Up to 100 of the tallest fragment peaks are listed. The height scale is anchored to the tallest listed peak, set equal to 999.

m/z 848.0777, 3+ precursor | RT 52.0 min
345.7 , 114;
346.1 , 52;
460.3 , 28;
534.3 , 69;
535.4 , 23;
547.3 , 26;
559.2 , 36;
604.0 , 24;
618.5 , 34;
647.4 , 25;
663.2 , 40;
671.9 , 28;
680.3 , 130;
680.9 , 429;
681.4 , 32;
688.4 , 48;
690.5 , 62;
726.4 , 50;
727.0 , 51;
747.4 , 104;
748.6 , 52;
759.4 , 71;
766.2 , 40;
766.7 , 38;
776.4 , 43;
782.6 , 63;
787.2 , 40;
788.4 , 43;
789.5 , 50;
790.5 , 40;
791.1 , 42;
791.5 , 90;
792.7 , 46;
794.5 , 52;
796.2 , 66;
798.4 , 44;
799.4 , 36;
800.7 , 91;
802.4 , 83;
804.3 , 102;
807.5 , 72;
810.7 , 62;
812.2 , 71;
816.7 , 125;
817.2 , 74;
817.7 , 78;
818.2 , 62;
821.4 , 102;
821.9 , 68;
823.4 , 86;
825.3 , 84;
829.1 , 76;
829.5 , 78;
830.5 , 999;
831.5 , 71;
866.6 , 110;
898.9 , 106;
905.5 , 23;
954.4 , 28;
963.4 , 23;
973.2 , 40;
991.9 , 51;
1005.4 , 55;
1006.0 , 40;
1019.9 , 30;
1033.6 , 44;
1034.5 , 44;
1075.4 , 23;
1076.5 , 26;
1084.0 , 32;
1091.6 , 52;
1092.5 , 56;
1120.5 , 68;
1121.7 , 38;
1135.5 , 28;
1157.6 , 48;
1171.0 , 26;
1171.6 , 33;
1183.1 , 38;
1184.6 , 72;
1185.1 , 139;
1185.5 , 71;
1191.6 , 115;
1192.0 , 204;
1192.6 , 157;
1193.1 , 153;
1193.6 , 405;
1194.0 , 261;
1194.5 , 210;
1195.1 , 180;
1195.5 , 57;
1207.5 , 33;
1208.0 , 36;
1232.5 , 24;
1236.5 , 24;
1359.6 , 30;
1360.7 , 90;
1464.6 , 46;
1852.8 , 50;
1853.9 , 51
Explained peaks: 830.5 b5-H2O; 680.3 y18+++; 1191.6 a9; 345.7 y5++; 898.9 y16++; 747.4 b4; 1184.6 b19++; 831.5 b5-H2O isotope; 534.3 y4; 1092.5 y9; 1091.6 b8; 748.6 b4 isotope; 1853.9 b15 isotope; 1852.8 b15; 788.4 y6-NH3; 776.4 b12++; 791.1 y13++; 618.5 b3; 1084.0 y19++; 905.5 b6; 535.4 y4 isotope
Assignment: [TMTpro]-AELETGGEQC[Carbamidomethyl]ATGEDRPYVR - 0.99
Modifications: a TMTpro tag on the N-terminus and carbamidomethylation on C10 | Precursor mass error: +0.9 ppm | Intensity explained: 28% | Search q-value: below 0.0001 | Taxon: Streptomyces formicae | Precursor neutral mass: 2541.211 Da | Order not fixed by the main ion series: T5-G6, Q9-A11, G13-D15, P17-V19

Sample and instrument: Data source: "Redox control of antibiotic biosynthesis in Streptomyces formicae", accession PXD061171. Sampled organism(s): Streptomyces formicae. Sample conditions: material: whole-cell biomass; medium: SFM agar; time: 5 days growth. Digestion: trypsin. Which instrument and fragmentation? Orbitrap Eclipse and CID. Expect fragment mass errors of up to 0.5 m/z.